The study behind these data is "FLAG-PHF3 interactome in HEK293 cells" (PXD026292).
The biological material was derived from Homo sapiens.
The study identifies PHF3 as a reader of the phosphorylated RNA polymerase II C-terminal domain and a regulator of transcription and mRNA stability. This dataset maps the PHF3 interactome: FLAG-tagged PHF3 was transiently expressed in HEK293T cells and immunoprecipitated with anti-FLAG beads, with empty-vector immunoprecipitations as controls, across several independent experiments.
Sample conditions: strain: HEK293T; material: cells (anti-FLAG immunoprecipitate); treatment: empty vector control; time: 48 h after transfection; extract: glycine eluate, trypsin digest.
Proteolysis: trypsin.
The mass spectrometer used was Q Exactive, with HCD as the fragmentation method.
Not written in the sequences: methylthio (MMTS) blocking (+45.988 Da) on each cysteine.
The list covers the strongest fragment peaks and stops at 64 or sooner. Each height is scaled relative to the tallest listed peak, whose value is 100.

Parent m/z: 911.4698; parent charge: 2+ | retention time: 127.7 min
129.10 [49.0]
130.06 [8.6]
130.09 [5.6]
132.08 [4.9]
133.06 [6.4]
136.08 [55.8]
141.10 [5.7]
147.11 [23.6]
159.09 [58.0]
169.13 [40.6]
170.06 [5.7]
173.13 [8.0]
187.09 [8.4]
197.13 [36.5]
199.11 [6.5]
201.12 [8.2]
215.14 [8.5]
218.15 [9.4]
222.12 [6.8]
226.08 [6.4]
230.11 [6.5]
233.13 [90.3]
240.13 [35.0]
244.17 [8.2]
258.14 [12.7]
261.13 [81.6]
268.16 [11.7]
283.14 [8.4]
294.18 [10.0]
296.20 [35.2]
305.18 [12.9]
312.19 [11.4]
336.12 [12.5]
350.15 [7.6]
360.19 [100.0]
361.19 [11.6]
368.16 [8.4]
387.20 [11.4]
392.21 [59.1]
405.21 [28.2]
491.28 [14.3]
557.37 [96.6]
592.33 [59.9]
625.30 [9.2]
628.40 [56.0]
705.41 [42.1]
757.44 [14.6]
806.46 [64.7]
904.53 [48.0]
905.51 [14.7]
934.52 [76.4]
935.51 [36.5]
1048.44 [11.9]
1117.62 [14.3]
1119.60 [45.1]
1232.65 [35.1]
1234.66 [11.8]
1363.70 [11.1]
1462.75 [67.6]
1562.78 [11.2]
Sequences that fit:
* M(ox)LVTEDNVFEAPTIVK, high
PTMs: oxidation on M1
Theoretical neutral mass: 1820.9230 Da
Share of listed intensity explained: 47%
Species: Homo sapiens
Fragment ions: 129.10: y(1)-H2O; 130.09: y(1)-NH3; 147.11: y(1); 197.13: b(2)-CH4SO; 233.13: a(2); 261.13: b(2); 294.18: internal-PTI-H2O; 296.20: b(3)-CH4SO; 312.19: internal-PTI; 360.19: b(3); 557.37: y(5); 628.40: y(6); 757.44: y(7); 904.53: y(8); 1117.62: y(10); 1232.65: y(11); 1462.75: y(13)